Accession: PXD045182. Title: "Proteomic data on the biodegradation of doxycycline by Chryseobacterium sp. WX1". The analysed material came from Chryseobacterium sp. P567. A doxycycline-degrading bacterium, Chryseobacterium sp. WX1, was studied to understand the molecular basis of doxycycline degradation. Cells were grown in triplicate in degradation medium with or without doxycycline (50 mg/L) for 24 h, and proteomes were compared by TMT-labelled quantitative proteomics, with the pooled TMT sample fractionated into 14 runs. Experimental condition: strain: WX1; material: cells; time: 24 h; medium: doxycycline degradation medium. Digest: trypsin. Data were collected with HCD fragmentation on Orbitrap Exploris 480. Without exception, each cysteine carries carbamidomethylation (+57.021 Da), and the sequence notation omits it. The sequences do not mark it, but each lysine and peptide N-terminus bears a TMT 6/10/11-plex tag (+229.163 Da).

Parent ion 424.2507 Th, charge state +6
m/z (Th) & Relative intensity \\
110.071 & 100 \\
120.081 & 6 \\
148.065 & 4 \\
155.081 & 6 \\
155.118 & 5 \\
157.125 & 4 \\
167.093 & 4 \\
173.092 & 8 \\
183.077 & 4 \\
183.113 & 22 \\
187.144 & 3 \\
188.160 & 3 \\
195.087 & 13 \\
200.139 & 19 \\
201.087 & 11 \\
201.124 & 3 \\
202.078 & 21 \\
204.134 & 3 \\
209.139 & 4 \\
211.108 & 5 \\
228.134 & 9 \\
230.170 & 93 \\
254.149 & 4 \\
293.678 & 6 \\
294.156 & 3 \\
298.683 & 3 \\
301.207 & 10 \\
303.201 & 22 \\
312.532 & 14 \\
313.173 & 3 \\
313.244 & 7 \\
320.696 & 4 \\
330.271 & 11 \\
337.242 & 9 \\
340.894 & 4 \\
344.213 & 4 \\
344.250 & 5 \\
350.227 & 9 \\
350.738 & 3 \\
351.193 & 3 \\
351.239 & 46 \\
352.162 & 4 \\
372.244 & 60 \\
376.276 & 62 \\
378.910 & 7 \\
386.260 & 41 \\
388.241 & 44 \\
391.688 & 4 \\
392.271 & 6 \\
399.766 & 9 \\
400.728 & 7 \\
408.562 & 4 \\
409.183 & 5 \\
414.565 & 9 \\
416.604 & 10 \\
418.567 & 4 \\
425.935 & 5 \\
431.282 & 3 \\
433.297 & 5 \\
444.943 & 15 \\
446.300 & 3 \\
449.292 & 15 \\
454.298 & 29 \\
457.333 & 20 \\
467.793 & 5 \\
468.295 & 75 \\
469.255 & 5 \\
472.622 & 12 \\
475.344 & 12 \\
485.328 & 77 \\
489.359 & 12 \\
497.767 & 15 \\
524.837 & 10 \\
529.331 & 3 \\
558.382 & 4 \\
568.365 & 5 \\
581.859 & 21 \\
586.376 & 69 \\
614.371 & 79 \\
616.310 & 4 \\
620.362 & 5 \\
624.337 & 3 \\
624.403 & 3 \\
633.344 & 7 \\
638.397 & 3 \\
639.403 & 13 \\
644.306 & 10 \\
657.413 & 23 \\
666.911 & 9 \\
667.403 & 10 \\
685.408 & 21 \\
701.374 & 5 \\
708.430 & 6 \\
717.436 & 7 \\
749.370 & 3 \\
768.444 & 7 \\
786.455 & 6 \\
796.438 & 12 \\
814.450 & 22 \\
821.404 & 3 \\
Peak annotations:
- 376.276: y1
- 433.297: y2
- 293.678: y3^2+
- 701.374: y4
- 351.193: y4^2+
- 400.728: y5^2+
- 469.255: y6^2+
- 313.173: y6^3+
- 497.767: y7^2+
- 633.344: y10^2+
- 344.213: b1
- 351.239: b2^2+
- 399.766: b3^2+
- 468.295: b4^2+
- 312.532: b4^3+
- 524.837: b5^2+
- 350.227: b5^3+
- 581.859: b6^2+
- 388.241: b6^3+
- 638.397: b7^2+
- 425.935: b7^3+
- 666.911: b8^2+
- 444.943: b8^3+
- 717.436: b9^2+
- 624.337: y10-H2O^2+
- 708.430: b9-H2O^2+
- 294.156: internal-GHV
- 352.162: internal-HVD
- 409.183: internal-GHVD
- 110.071: H immonium
- 230.170: tag ion
Peptide call: NKPHLNIGTIGHVDH[Oxidation]GK
Chance of being right: 0.55
Lower-ranked matches: something unlisted 0.45
Precursor neutral mass: 2539.461 Da